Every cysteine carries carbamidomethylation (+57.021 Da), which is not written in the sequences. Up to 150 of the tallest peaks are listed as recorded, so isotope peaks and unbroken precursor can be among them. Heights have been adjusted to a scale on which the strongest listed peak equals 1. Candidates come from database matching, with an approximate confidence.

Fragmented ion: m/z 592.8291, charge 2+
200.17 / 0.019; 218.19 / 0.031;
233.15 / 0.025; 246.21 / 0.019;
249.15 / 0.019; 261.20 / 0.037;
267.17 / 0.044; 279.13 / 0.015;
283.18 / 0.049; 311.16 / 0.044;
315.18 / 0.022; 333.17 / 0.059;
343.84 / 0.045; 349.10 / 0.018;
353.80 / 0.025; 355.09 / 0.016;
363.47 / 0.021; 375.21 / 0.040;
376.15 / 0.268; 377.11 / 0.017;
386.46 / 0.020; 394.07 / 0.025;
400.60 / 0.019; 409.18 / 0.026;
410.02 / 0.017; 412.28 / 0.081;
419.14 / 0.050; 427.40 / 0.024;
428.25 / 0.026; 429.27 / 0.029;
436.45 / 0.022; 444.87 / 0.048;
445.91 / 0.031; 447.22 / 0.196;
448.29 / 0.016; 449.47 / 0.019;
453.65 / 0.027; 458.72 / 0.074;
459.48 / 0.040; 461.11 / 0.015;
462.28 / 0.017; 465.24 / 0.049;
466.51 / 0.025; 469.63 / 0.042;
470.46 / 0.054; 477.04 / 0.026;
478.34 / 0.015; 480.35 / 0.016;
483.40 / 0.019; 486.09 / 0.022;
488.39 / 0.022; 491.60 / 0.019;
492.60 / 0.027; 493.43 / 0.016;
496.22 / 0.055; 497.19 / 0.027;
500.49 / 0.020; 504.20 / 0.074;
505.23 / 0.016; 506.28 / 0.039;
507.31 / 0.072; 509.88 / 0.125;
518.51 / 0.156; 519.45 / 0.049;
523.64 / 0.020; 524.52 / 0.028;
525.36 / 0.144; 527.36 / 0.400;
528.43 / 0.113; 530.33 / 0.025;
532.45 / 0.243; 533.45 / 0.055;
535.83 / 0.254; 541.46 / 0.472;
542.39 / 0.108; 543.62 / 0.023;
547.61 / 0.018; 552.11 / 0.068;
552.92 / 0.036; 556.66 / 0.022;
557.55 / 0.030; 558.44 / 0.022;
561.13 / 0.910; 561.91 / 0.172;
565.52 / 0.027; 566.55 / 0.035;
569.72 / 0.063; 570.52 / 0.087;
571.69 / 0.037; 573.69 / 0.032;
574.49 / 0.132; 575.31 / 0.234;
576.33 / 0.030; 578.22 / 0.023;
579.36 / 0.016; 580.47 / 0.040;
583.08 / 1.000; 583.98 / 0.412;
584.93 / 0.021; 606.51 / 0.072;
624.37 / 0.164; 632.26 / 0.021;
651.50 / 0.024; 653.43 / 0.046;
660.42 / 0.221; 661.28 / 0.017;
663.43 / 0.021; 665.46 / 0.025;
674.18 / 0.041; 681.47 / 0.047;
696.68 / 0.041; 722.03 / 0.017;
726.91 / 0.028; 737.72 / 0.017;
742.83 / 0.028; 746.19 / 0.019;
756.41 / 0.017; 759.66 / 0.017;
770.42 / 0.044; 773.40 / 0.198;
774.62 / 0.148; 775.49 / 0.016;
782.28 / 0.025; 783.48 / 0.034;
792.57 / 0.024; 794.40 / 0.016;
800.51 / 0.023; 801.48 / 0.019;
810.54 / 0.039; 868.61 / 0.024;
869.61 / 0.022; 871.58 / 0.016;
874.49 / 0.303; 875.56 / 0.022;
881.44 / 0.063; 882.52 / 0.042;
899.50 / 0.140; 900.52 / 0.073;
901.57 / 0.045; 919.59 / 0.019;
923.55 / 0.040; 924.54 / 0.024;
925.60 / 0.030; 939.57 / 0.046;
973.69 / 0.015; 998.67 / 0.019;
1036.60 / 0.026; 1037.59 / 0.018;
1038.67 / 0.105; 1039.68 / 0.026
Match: GGPVTLVGQ[Deamidated]EVK
Est. probability: 0.98
Modifications: deamidation on Q9 | Chemical formula: C52H89N13O18 | Calculated mass: 1183.6449 Da | Matched intensity: 27% | Protein's organism: Bacillus subtilis | Measured neutral mass: 1183.644 Da
Fragment matches:
* 375.21 = y3
* 504.20 = y4
* 561.13 = y5
* 660.42 = y6
* 773.40 = y7
* 874.49 = y8
* 535.83 = y10(2+)
* 311.16 = b4
* 412.28 = b5
* 525.36 = b6
* 624.37 = b7
* 681.47 = b8
* 810.54 = b9
* 939.57 = b10
* 1038.67 = b11
* 507.31 = b6-H2O
* 663.43 = b8-H2O
* 283.18 = a4
* 505.23 = y4 isotope
* 661.28 = y6 isotope
* 875.56 = y8 isotope
* 1039.68 = b11 isotope

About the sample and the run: The sample is from Bacillus subtilis subsp. subtilis str. 168. Conditions of this sample: strain: 168 trp+; material: cells (intracellular proteins); extract: Lys-C digest; method: LTQ Orbitrap Elite, CID. Fragmentation method: CID. Low-resolution MS/MS; allow 0.5 m/z on fragment masses.